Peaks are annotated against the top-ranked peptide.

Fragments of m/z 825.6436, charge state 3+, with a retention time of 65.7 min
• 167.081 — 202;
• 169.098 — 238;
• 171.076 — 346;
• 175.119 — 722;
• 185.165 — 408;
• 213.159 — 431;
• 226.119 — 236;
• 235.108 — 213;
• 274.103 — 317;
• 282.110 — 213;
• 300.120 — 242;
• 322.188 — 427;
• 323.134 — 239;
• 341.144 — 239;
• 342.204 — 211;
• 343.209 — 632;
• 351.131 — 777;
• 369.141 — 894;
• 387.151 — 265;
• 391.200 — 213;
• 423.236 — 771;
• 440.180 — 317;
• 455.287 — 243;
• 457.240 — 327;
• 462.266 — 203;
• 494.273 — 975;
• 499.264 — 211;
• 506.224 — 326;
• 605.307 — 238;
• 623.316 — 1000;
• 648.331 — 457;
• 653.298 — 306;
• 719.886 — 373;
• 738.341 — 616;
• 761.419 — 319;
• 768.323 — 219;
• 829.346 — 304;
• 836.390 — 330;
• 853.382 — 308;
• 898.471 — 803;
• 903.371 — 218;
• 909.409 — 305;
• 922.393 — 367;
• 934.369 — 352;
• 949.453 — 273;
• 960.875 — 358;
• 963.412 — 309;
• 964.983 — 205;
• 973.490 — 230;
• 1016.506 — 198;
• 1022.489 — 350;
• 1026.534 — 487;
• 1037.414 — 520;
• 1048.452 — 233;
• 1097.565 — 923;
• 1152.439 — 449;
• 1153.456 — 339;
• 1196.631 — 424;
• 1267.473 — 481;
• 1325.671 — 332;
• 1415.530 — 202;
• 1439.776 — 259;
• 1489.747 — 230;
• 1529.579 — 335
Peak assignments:
623.316  y_5
494.273  y_4
369.141  b_4-18
423.236  y_3
175.119  y_1
738.341  y_6
1037.414  y_9-98
1267.473  y_11-98
1152.439  y_10-98
322.188  y_2
922.393  y_8-98
171.076  a_2
1529.579  y_13-98
506.224  internal-DFKD
274.103  internal-SAD
440.180  b_5-18
963.412  b_9
387.151  b_4
300.120  b_3
605.307  y_5-18
282.110  b_3-18
391.200  internal-DFK
Peptide matches:
  (-17.03)-QSTSADFKDFDDDS(+79.97)DDEATFR - 0.99
Intensity explained: 42%; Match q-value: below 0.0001; Source protein: Poly(A) binding protein, cytoplasmic 1-like 2A (Pabpc1l2a, A0ABA7IW68); Protein's organism: Mus musculus; Order not fixed by the main ion series: Q1-T3, A5-D9, F10-D15
Probable second peptide in the scan: LVLEVAQHLGESTVR/2 at m/z 825.96, with b_2 213.159, b_4 455.287, y_4 462.266, y_6 648.331, y_7 761.419, y_8 898.471, y_9 1026.534, y_10 1097.565

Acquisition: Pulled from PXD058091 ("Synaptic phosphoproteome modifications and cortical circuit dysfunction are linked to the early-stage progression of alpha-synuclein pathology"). Species sampled: Mus musculus. The sample: strain: C57; material: sensorimotor cortex homogenate; treatment: monomeric alpha-synuclein (control); time: 3 months post-injection; extract: phosphopeptide enrichment (PolyMAC). Digestion enzyme: trypsin. MS/MS on Orbitrap Fusion Lumos, fragmentation by HCD.